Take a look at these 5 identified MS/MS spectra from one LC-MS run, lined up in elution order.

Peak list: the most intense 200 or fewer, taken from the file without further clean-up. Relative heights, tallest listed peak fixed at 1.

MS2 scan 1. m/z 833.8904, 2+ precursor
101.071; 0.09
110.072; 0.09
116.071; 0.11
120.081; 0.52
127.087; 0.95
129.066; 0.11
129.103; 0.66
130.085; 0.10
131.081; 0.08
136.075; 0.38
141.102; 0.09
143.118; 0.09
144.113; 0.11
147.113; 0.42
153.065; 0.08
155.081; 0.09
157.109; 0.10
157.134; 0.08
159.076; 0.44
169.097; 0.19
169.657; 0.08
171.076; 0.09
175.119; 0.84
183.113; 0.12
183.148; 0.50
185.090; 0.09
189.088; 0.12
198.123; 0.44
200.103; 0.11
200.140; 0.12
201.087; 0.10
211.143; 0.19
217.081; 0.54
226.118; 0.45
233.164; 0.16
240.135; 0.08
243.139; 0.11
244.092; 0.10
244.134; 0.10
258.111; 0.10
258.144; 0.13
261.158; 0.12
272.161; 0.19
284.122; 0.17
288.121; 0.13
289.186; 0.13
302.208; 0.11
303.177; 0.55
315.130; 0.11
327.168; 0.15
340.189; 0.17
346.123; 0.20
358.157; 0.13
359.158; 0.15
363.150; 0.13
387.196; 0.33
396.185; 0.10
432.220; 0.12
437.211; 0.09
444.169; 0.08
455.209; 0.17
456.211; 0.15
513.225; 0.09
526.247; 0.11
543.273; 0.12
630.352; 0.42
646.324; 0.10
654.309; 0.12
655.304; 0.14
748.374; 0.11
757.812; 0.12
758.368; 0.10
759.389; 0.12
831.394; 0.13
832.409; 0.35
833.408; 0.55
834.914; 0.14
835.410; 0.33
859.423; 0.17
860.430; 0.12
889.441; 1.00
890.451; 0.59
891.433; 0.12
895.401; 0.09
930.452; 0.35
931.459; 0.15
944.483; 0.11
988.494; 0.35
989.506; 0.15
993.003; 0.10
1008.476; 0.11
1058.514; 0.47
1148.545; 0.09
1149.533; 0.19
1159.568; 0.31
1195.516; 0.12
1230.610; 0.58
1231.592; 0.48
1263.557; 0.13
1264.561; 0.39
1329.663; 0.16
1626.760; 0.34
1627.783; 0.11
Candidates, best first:
1) SALEDC(+57.02)VGSDVVEQR picked at isotope +3 | secure
Modified residues: carbamidomethylation on C6
Organism: Phaeodactylum tricornutum
Peak annotations: 889.441 y8 | 175.119 y1 | 890.451 y8 isotope | 303.177 y2 | 159.076 b2 | 630.352 y5 | 1264.561 y11 isotope | 988.494 y9 | 272.161 b3 | 359.158 int. VGSD | 989.506 y9 isotope | 1263.557 y11 | 432.220 y3 | 157.109 y1-H2O | 1148.545 y10 | 101.071 imm. Q | 131.081 a2

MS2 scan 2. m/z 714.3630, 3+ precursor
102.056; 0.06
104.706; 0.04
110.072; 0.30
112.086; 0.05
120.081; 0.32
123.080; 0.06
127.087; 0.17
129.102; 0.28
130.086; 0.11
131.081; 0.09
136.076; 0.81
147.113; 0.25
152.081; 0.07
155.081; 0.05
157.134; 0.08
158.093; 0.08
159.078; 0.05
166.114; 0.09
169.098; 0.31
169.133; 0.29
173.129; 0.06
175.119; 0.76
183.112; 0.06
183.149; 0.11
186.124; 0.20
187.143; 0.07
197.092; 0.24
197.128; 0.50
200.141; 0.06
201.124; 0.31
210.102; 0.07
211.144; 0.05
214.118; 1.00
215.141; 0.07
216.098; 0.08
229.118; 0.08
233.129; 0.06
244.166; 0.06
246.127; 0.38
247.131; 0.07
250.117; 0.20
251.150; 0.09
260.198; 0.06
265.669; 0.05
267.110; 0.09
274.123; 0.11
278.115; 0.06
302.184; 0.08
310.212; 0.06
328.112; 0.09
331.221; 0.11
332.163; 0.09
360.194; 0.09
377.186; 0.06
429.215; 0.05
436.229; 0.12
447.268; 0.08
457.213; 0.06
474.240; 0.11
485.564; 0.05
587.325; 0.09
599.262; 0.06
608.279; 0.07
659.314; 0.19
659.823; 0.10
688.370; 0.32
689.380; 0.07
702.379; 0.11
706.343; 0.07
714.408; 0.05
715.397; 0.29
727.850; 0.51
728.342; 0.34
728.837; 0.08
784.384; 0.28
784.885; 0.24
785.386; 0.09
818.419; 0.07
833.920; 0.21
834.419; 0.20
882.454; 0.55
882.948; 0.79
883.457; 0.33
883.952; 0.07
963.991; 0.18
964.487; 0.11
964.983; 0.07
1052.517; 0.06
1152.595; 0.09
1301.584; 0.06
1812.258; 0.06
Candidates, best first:
1) VNYPVIHEEIEDEIERR picked at isotope +1 | secure
Modified residues: none
Organism: Phaeodactylum tricornutum
Peak annotations: 214.118 b2 | 136.076 imm. Y | 882.948 y14²⁺ isotope | 175.119 y1 | 882.454 y14²⁺ | 727.850 y11²⁺ | 197.128 int. PV | 883.457 y14²⁺ 2nd isotope | 110.072 imm. H | 169.133 int. PV-CO | 784.384 y12²⁺ | 197.092 b2-NH3 | 784.885 y12²⁺ isotope | 833.920 y13²⁺ | 250.117 int. NY-CO | 186.124 a2 | 834.419 y13²⁺ isotope | 659.314 y10²⁺ | 963.991 y15²⁺ | 474.240 b4 | 331.221 y2 | 964.487 y15²⁺ isotope | 702.379 y5 | 267.110 int. HE | 360.194 int. YPV | 251.150 int. IH | 166.114 y2²⁺ | 785.386 y12²⁺ 2nd isotope | 158.093 y1-NH3 | 883.952 y14²⁺ 3rd isotope | 964.983 y15²⁺ 2nd isotope | 278.115 int. NY | 310.212 int. PVI | 377.186 b3 | 102.056 imm. E | 457.213 b4-NH3 | 112.086 imm. R-NH3

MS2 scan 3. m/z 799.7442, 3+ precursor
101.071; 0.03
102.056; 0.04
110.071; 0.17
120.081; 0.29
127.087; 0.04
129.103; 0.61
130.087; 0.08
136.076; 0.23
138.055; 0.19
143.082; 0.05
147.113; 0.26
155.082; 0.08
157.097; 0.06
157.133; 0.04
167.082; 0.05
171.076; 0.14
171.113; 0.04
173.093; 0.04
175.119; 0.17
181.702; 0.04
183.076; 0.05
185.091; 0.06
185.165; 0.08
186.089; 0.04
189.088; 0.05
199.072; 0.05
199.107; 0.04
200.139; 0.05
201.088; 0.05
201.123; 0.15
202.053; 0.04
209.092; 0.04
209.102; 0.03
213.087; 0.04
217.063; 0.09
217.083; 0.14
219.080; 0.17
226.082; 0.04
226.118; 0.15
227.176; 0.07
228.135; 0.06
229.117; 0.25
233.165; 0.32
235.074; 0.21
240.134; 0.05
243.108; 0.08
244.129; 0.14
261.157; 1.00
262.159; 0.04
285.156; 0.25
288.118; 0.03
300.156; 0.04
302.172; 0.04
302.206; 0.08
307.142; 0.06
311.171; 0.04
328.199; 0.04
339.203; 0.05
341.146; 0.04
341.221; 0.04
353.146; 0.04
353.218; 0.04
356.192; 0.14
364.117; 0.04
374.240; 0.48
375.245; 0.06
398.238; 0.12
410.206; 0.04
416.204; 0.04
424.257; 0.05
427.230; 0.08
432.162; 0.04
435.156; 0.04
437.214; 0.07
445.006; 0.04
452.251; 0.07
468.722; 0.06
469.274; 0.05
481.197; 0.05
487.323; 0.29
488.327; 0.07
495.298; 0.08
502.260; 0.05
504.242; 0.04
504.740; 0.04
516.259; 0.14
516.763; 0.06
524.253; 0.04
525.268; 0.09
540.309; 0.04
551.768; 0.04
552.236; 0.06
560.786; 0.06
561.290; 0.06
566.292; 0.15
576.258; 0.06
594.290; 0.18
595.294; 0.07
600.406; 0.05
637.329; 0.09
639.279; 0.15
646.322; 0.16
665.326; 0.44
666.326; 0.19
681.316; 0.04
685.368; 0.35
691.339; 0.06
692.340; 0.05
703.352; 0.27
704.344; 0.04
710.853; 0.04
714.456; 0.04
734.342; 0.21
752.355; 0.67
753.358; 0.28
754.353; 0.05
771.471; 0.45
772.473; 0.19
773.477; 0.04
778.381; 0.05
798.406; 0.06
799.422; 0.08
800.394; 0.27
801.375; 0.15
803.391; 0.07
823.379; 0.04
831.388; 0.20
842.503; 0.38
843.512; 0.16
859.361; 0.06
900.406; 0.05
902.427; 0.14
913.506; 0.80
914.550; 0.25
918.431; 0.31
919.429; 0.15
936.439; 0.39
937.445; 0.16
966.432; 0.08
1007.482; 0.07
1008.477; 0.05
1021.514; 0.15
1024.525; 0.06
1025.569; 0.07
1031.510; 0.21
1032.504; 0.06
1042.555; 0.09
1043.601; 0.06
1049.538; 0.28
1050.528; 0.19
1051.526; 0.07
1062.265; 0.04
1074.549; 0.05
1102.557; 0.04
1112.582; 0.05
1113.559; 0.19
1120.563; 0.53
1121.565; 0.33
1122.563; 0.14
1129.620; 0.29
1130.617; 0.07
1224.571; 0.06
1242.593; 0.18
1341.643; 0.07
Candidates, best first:
1) LDIDHASPSLAM(+15.99)SEAAGNLLLNK picked at isotope +1 | secure
Modified residues: oxidation on M12
Organism: Phaeodactylum tricornutum
Peak annotations: 261.157 y2 | 752.355 b7 | 129.103 y1-H2O | 1120.563 b11 | 374.240 y3 | 771.471 y7 | 665.326 b6 | 936.439 b9 | 842.503 y8 | 1121.565 b11 isotope | 918.431 b9-H2O | 487.323 y4 | 1129.620 y11 | 753.358 b7 isotope | 1049.538 b10 | 147.113 y1 | 229.117 b2 | 285.156 int. GNL | 235.074 int. M(+15.99)S | 734.342 b7-H2O | 1031.510 b10-H2O | 831.388 b8-H2O | 772.473 y7 isotope | 666.326 b6 isotope | 594.290 b5 | 219.080 int. AM(+15.99) | 110.071 imm. H | 937.445 b9 isotope | 843.512 y8 isotope | 919.429 b9-H2O isotope | 201.123 a2 | 566.292 a5 | 217.083 int. SE | 516.259 b10-H2O²⁺ | 244.129 y2-NH3 | 356.192 int. AGNL | 1122.563 b11 2nd isotope | 398.238 int. GNLL | 217.063 int. M(+15.99)S-H2O | 525.268 b10²⁺ | 637.329 a6 | 130.087 y1-NH3 | 243.108 int. AGN | 437.214 int. IDHA | 1130.617 y11 isotope | 595.294 b5 isotope | 227.176 int. LL | 1025.569 y10-NH3 | 488.327 y4 isotope | 561.290 b11²⁺ isotope | 375.245 y3 isotope | 560.786 b11²⁺ | 228.135 int. NL | 1032.504 b10-H2O isotope | 157.097 int. SP-CO | 185.091 int. SP | 468.722 b9²⁺ | 516.763 b10-H2O²⁺ isotope | 600.406 y5 | 189.088 int. SE-CO | 1112.582 y11-NH3 | 143.082 int. AA | 199.072 int. SE-H2O | 167.082 int. SP-H2O | 183.076 int. EA-H2O | 201.088 int. EA | 200.139 int. NL-CO | 773.477 y7 2nd isotope | 1102.557 b11-H2O | 102.056 imm. E | 435.156 int. AM(+15.99)SE | 262.159 y2 isotope | 714.456 y6 | 416.204 b8-H2O²⁺ | 341.221 int. NLL | 364.117 int. M(+15.99)SE | 173.093 int. EA-CO | 288.118 int. SEA | 209.102 int. HA

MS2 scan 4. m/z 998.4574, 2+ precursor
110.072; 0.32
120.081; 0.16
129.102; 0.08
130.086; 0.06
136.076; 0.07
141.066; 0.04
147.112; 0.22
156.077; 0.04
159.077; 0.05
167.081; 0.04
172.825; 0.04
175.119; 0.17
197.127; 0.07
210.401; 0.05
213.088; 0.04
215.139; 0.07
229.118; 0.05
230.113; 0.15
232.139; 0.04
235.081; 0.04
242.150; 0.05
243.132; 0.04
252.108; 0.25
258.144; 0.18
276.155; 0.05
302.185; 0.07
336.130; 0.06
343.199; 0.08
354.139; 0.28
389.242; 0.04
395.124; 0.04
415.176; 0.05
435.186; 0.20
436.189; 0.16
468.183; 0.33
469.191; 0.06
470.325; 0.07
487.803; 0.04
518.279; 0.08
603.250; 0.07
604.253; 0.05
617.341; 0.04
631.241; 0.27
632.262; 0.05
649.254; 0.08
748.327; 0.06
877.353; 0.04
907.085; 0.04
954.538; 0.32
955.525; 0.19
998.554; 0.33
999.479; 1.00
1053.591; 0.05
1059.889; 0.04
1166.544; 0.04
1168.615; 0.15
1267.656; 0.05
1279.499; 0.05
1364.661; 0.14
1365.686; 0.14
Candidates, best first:
1) TDHNYPTGFMDVVELEK picked at isotope +1 | secure
Modified residues: none
Organism: Phaeodactylum tricornutum
Peak annotations: 468.183 b4 | 110.072 imm. H | 354.139 b3 | 631.241 b5 | 252.108 int. HN | 147.112 y1 | 258.144 y2-H2O | 120.081 imm. F | 1364.661 y12 | 518.279 y4 | 129.102 y1-H2O | 603.250 a5 | 215.139 int. EL-CO | 136.076 imm. Y | 336.130 b3-H2O | 469.191 b4 isotope | 130.086 y1-NH3 | 159.077 int. TG | 276.155 y2 | 1279.499 b11 | 604.253 a5 isotope | 229.118 int. VE | 141.066 int. TG-H2O | 243.132 int. EL | 389.242 y3 | 617.341 y5

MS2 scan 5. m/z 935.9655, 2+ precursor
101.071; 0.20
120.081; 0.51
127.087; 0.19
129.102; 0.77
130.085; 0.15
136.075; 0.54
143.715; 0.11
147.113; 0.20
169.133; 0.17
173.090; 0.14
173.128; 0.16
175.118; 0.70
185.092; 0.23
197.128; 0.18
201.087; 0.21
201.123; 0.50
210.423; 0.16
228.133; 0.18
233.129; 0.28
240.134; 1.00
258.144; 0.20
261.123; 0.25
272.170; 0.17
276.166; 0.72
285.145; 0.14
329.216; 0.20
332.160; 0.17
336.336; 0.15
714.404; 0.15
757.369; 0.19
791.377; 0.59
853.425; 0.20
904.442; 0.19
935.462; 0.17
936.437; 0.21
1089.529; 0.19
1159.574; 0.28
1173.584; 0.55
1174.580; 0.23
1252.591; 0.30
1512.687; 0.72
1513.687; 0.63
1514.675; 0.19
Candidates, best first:
1) VTGVPYYNAIVWDDTR picked at isotope +2 | secure
Modified residues: none
Organism: Phaeodactylum tricornutum
Peak annotations: 240.134 b3-H2O | 276.166 y2 | 175.118 y1 | 136.075 imm. Y | 201.123 b2 | 1252.591 y10 | 233.129 int. PY-CO | 261.123 int. PY | 258.144 b3 | 904.442 y7 | 1089.529 y9 | 197.128 int. VP | 169.133 int. VP-CO | 173.128 a2

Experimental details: The biological material was derived from Phaeodactylum tricornutum. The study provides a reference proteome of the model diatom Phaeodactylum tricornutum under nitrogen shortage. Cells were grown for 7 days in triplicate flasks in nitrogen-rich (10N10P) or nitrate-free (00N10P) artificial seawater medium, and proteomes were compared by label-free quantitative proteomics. Sample conditions: strain: Pt1 CCMP2561; material: cells; time: 7 days. Proteins were digested with trypsin. Instrument: Q Exactive HF (fragmentation by HCD).